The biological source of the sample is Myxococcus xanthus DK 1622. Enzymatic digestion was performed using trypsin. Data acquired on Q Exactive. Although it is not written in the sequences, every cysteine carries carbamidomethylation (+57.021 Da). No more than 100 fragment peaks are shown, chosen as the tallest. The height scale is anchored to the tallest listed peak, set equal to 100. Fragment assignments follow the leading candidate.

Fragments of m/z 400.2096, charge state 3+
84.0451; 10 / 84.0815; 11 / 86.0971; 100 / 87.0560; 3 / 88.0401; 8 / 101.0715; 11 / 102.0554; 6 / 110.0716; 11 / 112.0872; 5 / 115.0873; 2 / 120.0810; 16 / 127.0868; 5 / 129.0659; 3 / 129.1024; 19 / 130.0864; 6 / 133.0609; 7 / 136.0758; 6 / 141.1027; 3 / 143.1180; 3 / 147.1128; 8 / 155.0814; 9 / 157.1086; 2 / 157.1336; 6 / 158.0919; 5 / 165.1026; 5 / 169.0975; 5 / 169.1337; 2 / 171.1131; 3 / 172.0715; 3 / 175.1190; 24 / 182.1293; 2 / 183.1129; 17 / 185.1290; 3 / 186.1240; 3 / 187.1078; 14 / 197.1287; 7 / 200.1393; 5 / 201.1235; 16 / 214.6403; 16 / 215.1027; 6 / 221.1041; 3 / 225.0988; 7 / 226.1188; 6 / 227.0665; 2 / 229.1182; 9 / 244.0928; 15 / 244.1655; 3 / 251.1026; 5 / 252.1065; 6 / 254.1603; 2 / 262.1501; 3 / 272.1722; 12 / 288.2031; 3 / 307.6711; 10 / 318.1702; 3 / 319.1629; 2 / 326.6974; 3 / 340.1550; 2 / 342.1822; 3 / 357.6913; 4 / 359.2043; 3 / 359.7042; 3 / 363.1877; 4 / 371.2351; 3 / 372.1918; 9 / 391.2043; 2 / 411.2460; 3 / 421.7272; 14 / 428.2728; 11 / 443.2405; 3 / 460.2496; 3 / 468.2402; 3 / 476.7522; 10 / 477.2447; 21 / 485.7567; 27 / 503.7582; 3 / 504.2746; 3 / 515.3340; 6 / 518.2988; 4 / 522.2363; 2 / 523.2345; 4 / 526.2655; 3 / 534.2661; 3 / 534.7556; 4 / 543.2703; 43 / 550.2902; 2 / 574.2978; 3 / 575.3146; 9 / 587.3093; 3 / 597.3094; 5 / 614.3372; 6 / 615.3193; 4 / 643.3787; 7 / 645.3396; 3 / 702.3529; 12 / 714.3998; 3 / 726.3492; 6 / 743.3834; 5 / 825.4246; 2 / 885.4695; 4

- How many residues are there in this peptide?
  The peptide has 10 residues.

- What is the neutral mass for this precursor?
  Taking the proton mass 1.00728 off the m/z and then multiplying by 3 gives 1197.607 Da.

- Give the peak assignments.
  - y1, 175.1190
- y2, 272.1722
- y3, 428.2728
- y3++, 214.6403
- y5, 614.3372
- y5++, 307.6711
- y6, 743.3834
- y6++, 372.1918
- y7++, 421.7272
- y8++, 485.7567
- y9++, 543.2703
- b2, 229.1182
- y1-H2O, 157.1086
- y1-NH3, 158.0919
- y2-H2O, 254.1603
- y3-NH3, 411.2460
- y5-NH3, 597.3094
- y6-NH3, 726.3492
- y6-H2O++, 363.1877
- y7-NH3, 825.4246
- y8-H2O++, 476.7522
- y8-NH3++, 477.2447
- y9-H2O++, 534.2661
- y9-NH3++, 534.7556
- a2, 201.1235
- int DQ, 244.0928
- imm E-H2O, 84.0451
- imm L/I, 86.0971
- imm D, 88.0401
- imm Q, 101.0715
- imm E, 102.0554
- imm R-NH3, 112.0872

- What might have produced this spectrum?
  LDQVEADRPR
Probability: 99%